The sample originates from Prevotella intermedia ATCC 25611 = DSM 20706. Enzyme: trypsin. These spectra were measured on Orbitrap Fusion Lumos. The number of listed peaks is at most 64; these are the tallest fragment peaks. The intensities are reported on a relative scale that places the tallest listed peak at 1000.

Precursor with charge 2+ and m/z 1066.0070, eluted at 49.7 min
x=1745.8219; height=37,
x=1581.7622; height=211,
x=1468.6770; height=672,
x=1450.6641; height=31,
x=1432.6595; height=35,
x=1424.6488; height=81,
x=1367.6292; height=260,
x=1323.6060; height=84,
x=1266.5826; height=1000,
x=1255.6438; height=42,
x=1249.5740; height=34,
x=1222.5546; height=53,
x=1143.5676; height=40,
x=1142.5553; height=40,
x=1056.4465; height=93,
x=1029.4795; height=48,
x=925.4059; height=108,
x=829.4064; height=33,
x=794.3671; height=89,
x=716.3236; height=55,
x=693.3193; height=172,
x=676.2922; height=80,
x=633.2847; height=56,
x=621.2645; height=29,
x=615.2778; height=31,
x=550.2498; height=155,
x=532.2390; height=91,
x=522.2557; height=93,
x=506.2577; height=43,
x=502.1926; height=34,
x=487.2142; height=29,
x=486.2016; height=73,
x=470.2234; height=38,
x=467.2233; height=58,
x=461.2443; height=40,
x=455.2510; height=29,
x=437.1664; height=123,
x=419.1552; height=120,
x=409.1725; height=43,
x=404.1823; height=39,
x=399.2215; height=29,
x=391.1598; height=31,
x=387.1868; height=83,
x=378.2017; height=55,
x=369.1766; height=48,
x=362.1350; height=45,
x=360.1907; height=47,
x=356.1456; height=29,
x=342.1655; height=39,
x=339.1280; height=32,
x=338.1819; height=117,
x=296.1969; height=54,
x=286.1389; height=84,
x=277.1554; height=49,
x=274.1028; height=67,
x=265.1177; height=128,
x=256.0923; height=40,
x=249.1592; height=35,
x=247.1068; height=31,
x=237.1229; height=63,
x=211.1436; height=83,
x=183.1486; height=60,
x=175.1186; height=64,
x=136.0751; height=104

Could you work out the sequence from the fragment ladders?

The precursor has m/z 1066.0070 and charge 2+, which gives a neutral mass of 2129.999 Da.

y series, C-terminal end first, starting from the mass of water plus a proton (19.018):
y1 175.1186: +156.1008 = R
y2 338.1819: +163.0633 = Y
y3 467.2233: +129.0414 = E
y5 693.3193: +226.0960 = possibly E + P
y6 794.3671: +101.0478 = T
y7 925.4059: +131.0388 = M
y8 1056.4465: +131.0406 = M
y10 1266.5826: +210.1361 = possibly L/I + P
y11 1367.6292: +101.0466 = T
y12 1468.6770: +101.0478 = T
y13 1581.7622: +113.0852 = L/I
How far from the last y ion to MH+? 549.24 = residues not identified by this step

b-ion ladder, read starting at the N-terminus, from a single proton (1.007):
b(n) 286.1389: +285.1316 = possibly E + R, or V + W
b(n) 387.1868: +101.0479 = T
b(n) 550.2498: +163.0630 = Y

Result: [gap 285.1316]TYLTT[gap 210.1361]MMT[gap 226.0960]EYR, incomplete where a mass is shown. L stands for leucine or isoleucine, which have the same mass.

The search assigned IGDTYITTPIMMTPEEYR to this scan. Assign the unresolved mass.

IGD weighs 285.132, for the gap of 285.1316.
PI weighs 210.137, for the gap of 210.1361.
PE weighs 226.095, for the gap of 226.0960.
The peptide's calculated mass is 2130.001 Da.

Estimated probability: 99%
Labelled peaks: 136.0751 [imm(Y)], 175.1186 [y1], 183.1486 [internal-PI-CO], 211.1436 [internal-PI], 237.1229 [internal-TY-CO], 247.1068 [internal-TY-H2O], 249.1592 [internal-YI-CO], 256.0923 [internal-GDT-H2O], 265.1177 [internal-TY], 274.1028 [internal-GDT], 277.1554 [internal-YI], 286.1389 [b3], 338.1819 [y2], 356.1456 [internal-PEE], 360.1907 [internal-TYI-H2O], 369.1766 [b4-H2O], 378.2017 [internal-TYI], 387.1868 [b4], 437.1664 [internal-GDTY], 467.2233 [y3], 522.2557 [a5], 532.2390 [b5-H2O], 550.2498 [b5], 676.2922 [y5-NH3], 693.3193 [y5], 794.3671 [y6], 925.4059 [y7], 1056.4465 [y8], 1266.5826 [y10], 1367.6292 [y11], 1450.6641 [y12-H2O], 1468.6770 [y12], 1581.7622 [y13]